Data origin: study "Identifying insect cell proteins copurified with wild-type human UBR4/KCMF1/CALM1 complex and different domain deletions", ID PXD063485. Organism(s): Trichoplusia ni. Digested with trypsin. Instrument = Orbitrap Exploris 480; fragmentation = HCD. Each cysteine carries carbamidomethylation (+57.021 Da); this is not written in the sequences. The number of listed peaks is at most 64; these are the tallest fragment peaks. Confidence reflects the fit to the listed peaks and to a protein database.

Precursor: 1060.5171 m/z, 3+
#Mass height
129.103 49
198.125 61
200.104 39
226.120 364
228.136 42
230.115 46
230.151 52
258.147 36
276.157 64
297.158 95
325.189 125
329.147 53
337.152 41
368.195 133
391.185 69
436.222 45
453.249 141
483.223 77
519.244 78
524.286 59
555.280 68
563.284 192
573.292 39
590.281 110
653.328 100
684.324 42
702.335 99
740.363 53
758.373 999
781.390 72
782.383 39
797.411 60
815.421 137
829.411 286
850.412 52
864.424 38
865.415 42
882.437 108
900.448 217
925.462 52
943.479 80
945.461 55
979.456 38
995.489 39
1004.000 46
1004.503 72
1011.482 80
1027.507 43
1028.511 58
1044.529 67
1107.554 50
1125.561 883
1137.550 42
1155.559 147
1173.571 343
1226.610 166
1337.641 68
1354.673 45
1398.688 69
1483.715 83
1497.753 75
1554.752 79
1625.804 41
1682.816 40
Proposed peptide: EVTKDEIQTEPQVQAEQTPQAAPAAQDEK [99%]
Formula: C133H215N37O53 | Calculated monoisotopic mass: 3178.5266 Da | Error: +0.9 ppm | Explained intensity: 94% | Cleavages seen: 21 of 28 | Protein: BAG domain-containing protein Samui isoform X1 (LOC113494748, A0A7E5VL35) | Residues: 508-536 | Precursor neutral mass: 3178.529 Da | Order not shown by the fragments: E1-D5, P11-Q12, P23-A24, E28-K29
Explained peaks: 276.16 = y2 +EK, 391.19 = y3 +D, 519.24 = y4 +Q, 590.28 = y5 +A, 758.37 = y7 +PA, 829.41 = y8 +A, 900.45 = y9 +A, 1028.51 = y10 +Q, 1125.56 = y11 +P, 563.28 = y11²⁺, 1226.61 = y12 +T, 1354.67 = y13 +Q, 1483.72 = y14 +E, 1554.75 = y15 +A, 1682.82 = y16 +Q, 1004.00 = y19²⁺ +PQV, 573.29 = b5, 702.34 = b6 +E, 815.42 = b7 +I, 943.48 = b8 +Q, 1044.53 = b9 +T, 1173.57 = b10 +E, 1398.69 = b12 +PQ, 1497.75 = b13 +V, 1625.80 = b14 +Q, 129.10 = y1-H2O, 258.15 = y2-H2O, 740.36 = y7-H2O, 882.44 = y9-H2O, 1011.48 = y10-NH3, 1107.55 = y11-H2O, 1337.64 = y13-NH3, 995.49 = y19-NH3²⁺, 555.28 = b5-H2O, 684.32 = b6-H2O, 797.41 = b7-H2O, 925.46 = b8-H2O, 1027.51 = b9-NH3, 1155.56 = b10-H2O, 198.13 = int. PQ-CO, 200.10 = int. QA, 226.12 = int. PQ, 228.14 = int. QV, 230.12 = int. QT, 230.15 = int. TK, 297.16 = int. PQA, 325.19 = int. PQV, 329.15 = int. QAE, 368.20 = int. PQAA, 453.25 = int. PQVQ, 483.22 = int. PAAQD, 524.29 = int. PQVQA, 653.33 = int. PQVQAE, 1004.50 = y19²⁺ M+1